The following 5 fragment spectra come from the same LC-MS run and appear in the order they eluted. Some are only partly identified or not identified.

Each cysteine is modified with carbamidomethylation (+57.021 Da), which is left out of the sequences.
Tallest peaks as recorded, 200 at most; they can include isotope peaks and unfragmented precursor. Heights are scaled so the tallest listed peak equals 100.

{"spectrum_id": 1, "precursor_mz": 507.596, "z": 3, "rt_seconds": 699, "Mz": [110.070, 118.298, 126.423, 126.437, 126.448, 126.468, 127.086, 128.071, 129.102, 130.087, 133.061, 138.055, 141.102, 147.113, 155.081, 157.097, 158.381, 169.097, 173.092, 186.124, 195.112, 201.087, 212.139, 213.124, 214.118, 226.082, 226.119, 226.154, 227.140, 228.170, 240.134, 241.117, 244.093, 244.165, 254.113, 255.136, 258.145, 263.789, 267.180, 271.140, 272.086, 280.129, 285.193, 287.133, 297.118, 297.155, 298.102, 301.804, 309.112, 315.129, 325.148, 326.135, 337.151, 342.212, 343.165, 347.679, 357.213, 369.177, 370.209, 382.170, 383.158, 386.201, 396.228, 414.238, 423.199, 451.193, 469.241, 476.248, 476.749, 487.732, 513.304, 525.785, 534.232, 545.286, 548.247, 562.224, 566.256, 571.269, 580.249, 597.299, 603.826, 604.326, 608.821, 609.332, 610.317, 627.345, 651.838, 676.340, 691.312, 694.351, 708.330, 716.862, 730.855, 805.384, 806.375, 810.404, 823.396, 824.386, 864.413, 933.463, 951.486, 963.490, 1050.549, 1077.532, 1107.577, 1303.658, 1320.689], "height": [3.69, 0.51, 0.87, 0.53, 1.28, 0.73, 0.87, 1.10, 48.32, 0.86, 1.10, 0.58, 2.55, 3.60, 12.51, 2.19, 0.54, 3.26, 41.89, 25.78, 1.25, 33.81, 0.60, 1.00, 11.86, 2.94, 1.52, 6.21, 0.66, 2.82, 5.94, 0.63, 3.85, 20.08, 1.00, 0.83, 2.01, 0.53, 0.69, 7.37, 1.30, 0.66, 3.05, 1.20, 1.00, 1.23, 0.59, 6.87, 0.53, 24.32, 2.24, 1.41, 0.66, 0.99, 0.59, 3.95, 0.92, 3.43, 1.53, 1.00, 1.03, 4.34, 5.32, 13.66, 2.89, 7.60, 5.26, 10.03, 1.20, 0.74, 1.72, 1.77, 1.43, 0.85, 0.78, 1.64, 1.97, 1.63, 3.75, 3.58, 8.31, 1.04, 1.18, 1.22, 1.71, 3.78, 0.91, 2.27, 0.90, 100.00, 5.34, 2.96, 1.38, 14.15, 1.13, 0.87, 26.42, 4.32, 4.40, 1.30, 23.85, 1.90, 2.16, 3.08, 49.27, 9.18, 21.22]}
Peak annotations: y1 (147.113), y2 (244.165), y5 (469.241), y6 (597.299), y7 (694.351), y7²⁺ (347.679), y8 (823.396), y9 (951.486), y9²⁺ (476.248), y10 (1050.549), y10²⁺ (525.785), y11 (1107.577), y12²⁺ (603.826), y13 (1320.689), b2 (201.087), b3 (315.129), y1-H2O (129.102), y1-NH3 (130.087), y2-H2O (226.154), y2-NH3 (227.140), y8-H2O (805.384), y8-NH3 (806.375), y11-H2O²⁺ (545.286), y13-NH3 (1303.658), y13-H2O²⁺ (651.838), y14-NH3²⁺ (716.862), b3-H2O (297.118), b3-NH3 (298.102), b8-NH3 (810.404), a2 (173.092), a3 (287.133), internal AP-CO (141.102), internal VG (157.097), internal AP (169.097), internal NV-CO (186.124), internal NV (214.118), internal QN(-nh3) (226.082), internal PQ (226.119), internal VK (228.170), internal KE-H2O (240.134), internal EN (244.093), internal KE (258.145), internal NVG (271.140), internal GVK (285.193), internal VKE (357.213), internal NVGV (370.209), internal PQN(-nh3)GA (451.193), internal PQN(-nh3)GAP (548.247), y9²⁺ 13C (476.749), y12²⁺ 13C (604.326)
Suggested sequence: AENVGVKEPQN(-nh3)GAPK
Conf.: moderate, 70%

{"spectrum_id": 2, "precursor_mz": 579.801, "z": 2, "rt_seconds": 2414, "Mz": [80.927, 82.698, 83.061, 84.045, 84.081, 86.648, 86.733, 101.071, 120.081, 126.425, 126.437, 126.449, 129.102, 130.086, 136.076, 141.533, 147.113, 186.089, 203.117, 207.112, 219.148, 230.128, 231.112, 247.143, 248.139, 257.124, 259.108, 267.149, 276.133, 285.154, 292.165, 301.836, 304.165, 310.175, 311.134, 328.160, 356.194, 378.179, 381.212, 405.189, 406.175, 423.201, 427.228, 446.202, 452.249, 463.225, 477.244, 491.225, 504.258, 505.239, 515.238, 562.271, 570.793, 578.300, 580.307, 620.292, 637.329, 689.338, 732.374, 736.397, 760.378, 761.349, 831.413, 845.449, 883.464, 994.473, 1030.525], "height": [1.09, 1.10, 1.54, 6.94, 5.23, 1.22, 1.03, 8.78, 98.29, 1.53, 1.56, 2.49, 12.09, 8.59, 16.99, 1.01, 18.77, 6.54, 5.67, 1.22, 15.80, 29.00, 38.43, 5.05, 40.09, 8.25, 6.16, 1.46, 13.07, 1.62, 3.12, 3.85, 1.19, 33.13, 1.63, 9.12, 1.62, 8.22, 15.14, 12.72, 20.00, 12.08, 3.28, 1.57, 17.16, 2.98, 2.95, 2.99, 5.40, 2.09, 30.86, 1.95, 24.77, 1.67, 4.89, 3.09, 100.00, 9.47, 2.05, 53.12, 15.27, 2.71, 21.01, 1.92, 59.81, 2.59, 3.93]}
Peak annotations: y1 (147.113), y2 (310.175), y3 (381.212), y4 (452.249), y6 (637.329), y7 (736.397), y8 (883.464), y9 (1030.525), b2 (276.133), b3 (423.201), y1-H2O (129.102), y1-NH3 (130.086), y2-H2O (292.165), b2-NH3 (259.108), b3-H2O (405.189), b3-NH3 (406.175), b4-H2O (504.258), b4-NH3 (505.239), b6-H2O (689.338), b7-H2O (760.378), b8-H2O (831.413), b9-H2O (994.473), a1 (101.071), a2 (248.139), precursor-H2O²⁺ (570.793), internal GQ (186.089), internal FV-CO (219.148), internal FV (247.143), internal GQA (257.124), internal VGQ (285.154), internal FVG (304.165), internal GQAA (328.160), internal VGQA (356.194), Q-NH3 immonium (84.045), K-NH3 immonium (84.081), F immonium (120.081), Y immonium (136.076)
Suggested sequence: QFFVGQAAYK
Conf.: very strong, 99%
Modified residues: none
Monoisotopic mass: 1157.5869 Da
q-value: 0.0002
Source protein: Putative tetrahydroxynaphthalene reductase (teh, A7DWM4)
Termini: one end was not made by the enzyme

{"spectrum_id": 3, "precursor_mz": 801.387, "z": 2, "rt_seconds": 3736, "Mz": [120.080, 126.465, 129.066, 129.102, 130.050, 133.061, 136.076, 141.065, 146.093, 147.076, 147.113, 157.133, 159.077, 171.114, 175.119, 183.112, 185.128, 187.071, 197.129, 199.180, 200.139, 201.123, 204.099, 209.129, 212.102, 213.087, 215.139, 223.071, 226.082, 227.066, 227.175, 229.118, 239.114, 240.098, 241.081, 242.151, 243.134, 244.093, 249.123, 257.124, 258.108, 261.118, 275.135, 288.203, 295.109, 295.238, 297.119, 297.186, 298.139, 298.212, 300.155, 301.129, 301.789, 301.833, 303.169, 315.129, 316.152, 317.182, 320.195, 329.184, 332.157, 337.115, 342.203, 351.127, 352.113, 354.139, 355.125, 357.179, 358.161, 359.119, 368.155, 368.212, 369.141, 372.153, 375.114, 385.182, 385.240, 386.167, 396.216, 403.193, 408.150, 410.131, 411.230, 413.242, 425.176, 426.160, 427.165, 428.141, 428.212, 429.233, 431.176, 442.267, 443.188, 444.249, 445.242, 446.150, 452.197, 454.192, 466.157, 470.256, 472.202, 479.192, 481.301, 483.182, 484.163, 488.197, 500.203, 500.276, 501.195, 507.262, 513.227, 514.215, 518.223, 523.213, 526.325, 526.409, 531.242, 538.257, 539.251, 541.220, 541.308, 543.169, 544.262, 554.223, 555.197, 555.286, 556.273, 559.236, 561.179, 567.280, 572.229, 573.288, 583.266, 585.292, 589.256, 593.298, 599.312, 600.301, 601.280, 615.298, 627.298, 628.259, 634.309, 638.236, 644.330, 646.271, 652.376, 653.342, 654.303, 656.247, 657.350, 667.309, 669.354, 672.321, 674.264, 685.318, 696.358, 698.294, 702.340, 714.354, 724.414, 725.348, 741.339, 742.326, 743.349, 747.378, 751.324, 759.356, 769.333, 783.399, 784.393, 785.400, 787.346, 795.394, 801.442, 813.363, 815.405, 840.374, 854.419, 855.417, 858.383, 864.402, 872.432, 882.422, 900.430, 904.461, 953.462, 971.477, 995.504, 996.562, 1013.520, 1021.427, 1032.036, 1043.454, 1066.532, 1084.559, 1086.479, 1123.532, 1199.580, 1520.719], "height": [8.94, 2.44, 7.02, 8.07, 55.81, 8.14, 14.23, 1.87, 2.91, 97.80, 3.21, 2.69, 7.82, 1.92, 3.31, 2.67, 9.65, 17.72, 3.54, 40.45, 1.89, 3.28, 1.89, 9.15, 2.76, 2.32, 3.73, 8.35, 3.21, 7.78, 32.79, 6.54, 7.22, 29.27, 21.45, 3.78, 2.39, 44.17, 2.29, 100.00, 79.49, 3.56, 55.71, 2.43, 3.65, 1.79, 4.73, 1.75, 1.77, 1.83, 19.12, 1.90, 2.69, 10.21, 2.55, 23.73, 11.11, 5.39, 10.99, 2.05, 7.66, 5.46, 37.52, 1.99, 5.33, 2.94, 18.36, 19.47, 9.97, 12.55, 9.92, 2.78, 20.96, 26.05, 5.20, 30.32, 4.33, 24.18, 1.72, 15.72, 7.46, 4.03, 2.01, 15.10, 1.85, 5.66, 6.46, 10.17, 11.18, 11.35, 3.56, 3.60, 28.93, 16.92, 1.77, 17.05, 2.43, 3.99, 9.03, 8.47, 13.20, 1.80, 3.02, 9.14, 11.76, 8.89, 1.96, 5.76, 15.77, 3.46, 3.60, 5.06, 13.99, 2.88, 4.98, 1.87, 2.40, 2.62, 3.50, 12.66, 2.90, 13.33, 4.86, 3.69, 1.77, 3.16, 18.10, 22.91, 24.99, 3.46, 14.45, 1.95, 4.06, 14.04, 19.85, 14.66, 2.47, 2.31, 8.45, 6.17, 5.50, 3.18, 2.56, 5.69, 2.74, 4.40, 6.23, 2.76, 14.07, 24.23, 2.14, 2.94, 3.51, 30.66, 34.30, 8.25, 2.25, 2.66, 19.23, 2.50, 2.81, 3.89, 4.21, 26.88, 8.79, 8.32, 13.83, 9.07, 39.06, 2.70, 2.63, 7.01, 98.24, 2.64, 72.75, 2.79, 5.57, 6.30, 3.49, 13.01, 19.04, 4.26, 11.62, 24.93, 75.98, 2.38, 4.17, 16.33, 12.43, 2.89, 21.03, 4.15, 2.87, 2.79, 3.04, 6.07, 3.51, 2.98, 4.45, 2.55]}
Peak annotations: y1 (147.076), y2 (275.135), y3 (403.193), y4 (518.223), y5 (589.256), y6 (702.340), b2 (227.175), b3 (342.203), b4 (413.242), b5 (470.256), b6 (585.292), b7 (672.321), b8 (787.346), b9 (900.430), b10 (1013.520), b11 (1084.559), b12 (1199.580), y1-H2O (129.066), y1-NH3 (130.050), y2-H2O (257.124), y2-NH3 (258.108), y3-H2O (385.182), y3-NH3 (386.167), y4-H2O (500.203), y4-NH3 (501.195), y5-NH3 (572.229), y6-NH3 (685.318), b6-H2O (567.280), b7-H2O (654.303), b8-H2O (769.333), b9-H2O (882.422), b10-H2O (995.504), b11-H2O (1066.532), a2 (199.180), a5 (442.267), a8 (759.356), a9 (872.432), internal LA-CO (157.133), internal DA-CO (159.077), internal LA (185.128), internal DA (187.071), internal LD-CO (201.123), internal LD (229.118), internal DQ (244.093), internal SDI-H2O (298.139), internal ILA (298.212), internal LDA (300.155), internal ADQ (315.129), internal SDI (316.152), internal LDAG (357.179), internal DAGD (359.119), internal DQQ (372.153), internal GDSD (375.114), internal LADQ (428.212), internal SDIL (429.233), internal DSDI (431.176), internal ADQQ (443.188)
Suggested sequence: ILDAGDSDILADQQQ
Conf.: very strong, 99%
Modified residues: none
Monoisotopic mass: 1600.7580 Da
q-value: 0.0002
Source protein: Ribosomal protein eL8/eL30/eS12/Gadd45 domain-containing protein (SMACR_05515, A0A8S8ZXR1)
Termini: one end was not made by the enzyme

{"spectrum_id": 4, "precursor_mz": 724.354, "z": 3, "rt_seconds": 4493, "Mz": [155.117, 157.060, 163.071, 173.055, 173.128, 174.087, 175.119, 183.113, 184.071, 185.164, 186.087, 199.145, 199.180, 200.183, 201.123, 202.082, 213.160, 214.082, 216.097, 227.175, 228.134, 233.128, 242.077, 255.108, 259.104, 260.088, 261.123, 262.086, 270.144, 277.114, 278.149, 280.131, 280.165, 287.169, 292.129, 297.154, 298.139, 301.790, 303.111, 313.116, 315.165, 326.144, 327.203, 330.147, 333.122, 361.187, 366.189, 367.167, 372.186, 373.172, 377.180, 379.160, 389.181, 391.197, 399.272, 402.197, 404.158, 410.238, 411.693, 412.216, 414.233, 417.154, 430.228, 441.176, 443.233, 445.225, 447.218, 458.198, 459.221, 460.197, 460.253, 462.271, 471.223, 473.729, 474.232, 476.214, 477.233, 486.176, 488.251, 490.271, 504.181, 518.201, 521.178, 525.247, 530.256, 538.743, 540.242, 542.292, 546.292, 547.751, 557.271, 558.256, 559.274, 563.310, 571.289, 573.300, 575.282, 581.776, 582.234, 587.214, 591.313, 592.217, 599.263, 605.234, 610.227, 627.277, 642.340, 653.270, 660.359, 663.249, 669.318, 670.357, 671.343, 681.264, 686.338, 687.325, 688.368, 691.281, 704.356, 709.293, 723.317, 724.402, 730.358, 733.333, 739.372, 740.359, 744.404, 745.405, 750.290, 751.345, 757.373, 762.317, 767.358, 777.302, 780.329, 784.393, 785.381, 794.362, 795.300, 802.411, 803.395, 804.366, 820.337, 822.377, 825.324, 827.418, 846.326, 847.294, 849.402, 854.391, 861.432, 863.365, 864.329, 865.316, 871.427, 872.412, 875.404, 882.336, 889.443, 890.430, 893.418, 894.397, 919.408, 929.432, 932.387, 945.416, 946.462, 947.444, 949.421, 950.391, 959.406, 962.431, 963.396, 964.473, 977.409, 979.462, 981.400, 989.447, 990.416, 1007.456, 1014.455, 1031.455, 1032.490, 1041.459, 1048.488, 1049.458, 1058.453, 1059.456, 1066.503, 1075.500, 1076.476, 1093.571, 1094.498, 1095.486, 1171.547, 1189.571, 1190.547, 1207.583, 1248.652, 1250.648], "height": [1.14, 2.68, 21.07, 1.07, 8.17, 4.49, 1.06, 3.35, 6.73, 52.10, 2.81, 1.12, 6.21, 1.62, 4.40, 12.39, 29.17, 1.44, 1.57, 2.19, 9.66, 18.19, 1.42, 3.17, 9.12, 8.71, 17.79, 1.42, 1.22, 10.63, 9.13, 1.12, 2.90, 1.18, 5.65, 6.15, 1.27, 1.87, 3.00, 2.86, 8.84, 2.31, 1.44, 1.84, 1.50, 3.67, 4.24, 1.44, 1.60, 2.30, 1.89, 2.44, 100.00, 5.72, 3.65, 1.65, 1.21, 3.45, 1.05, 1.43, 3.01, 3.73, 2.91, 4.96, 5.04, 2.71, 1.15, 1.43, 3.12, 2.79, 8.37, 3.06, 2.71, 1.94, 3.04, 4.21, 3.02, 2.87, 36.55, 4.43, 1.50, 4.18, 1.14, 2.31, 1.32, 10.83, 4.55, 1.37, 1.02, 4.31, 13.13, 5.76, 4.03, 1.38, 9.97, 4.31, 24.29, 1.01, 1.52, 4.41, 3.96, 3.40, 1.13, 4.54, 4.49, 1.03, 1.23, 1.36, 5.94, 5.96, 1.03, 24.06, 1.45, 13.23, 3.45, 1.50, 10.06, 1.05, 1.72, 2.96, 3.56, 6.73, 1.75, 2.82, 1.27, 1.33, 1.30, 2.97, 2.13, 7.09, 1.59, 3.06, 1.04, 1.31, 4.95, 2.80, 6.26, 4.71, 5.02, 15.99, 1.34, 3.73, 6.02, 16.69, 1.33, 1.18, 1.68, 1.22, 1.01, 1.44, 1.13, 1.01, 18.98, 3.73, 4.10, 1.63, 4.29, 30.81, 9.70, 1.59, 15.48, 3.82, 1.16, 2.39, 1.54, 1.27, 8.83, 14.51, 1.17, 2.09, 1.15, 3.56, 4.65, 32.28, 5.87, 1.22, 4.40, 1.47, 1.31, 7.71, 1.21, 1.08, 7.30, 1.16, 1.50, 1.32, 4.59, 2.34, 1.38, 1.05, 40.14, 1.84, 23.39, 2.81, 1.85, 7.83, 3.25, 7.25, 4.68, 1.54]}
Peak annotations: -
Suggested sequence: unknown

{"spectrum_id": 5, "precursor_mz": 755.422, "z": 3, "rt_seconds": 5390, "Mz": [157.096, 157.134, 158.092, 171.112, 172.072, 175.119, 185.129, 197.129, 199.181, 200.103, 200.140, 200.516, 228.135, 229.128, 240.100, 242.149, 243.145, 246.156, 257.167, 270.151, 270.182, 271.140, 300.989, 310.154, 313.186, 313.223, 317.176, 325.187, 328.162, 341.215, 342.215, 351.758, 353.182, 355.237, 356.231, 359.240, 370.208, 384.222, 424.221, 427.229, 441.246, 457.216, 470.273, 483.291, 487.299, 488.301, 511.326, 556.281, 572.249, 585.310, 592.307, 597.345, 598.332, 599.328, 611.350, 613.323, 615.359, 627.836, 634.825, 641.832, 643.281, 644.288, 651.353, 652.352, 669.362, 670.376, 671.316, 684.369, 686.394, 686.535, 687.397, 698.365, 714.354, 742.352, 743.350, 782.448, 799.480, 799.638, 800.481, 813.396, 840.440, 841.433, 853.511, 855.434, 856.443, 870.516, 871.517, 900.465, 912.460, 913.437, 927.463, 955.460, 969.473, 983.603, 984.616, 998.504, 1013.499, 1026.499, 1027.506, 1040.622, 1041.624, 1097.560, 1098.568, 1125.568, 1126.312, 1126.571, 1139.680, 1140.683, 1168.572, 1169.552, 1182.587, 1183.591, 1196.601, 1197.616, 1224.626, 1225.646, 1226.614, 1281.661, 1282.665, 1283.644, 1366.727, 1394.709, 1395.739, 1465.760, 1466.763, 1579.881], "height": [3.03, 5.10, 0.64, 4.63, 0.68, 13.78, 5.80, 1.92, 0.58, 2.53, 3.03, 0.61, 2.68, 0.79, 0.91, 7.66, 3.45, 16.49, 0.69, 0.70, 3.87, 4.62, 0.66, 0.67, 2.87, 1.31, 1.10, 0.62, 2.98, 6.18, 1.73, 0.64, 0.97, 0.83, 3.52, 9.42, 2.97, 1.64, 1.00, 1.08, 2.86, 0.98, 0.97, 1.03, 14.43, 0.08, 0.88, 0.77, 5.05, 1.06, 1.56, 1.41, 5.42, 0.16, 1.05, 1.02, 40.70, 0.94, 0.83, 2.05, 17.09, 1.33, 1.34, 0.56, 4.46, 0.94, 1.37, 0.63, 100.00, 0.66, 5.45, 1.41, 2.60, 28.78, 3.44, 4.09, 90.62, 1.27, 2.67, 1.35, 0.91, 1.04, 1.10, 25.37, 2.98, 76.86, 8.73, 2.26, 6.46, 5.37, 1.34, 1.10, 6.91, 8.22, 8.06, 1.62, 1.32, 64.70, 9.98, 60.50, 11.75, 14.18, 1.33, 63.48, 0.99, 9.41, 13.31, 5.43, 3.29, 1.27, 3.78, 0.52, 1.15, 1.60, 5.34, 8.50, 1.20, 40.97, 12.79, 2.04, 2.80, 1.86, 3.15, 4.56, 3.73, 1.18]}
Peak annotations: y1 (175.119), y2 (246.156), y3 (359.240), y4 (487.299), y5 (615.359), y6 (686.394), y7 (799.480), y8 (870.516), y9 (983.603), y10 (1040.622), y11 (1139.680), b5 (572.249), b6 (643.281), b7 (742.352), b8 (855.434), b9 (912.460), b10 (969.473), b11 (1026.499), b12 (1125.568), b13 (1224.626), b14 (1281.661), y1-NH3 (158.092), y2-NH3 (229.128), y4-NH3 (470.273), y5-NH3 (598.332), y6-NH3 (669.362), y7-NH3 (782.448), a7 (714.354), a11 (998.504), internal GV (157.096), internal LA-CO (157.134), internal AV (171.112), internal GGG (172.072), internal LA (185.129), internal AQ (200.103), internal IGG (228.135), internal QL (242.149), internal VIG (270.182), internal GGGV (271.140), internal IAQ (313.186), internal AQQ (328.162), internal GLAI (355.237), internal QQL (370.208), internal AIAQ (384.222), internal IAQQ (441.246), internal FTHA (457.216), y4 13C (488.301), b6 13C (644.288), y6 13C (687.397), b7 13C (743.350), y7 13C (800.481), b8 13C (856.443), y8 13C (871.517), b11 13C (1027.506), y10 13C (1041.624), b12 13C (1126.571), y11 13C (1140.683), b14 13C (1282.665)
Suggested sequence: ADFTHAVIGGGVVGLAIAQQLAR
Conf.: very strong, 99%
Modified residues: none
Monoisotopic mass: 2263.2437 Da
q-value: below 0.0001
Source protein: L-2-hydroxyglutarate dehydrogenase, mitochondrial (SMACR_03784, A0A8S8ZFF2)
Termini: one end was not made by the enzyme

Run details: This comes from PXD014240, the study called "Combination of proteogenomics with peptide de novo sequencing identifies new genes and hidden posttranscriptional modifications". Biological source: Sordaria macrospora. Conditions of this sample: strain: R19027 (wild type); genotype: wild type; genome: PRJNA391581; material: mycelium; time: 7 days; medium: BMM liquid medium; method: trypsin digestion, pH 8. Enzyme: trypsin.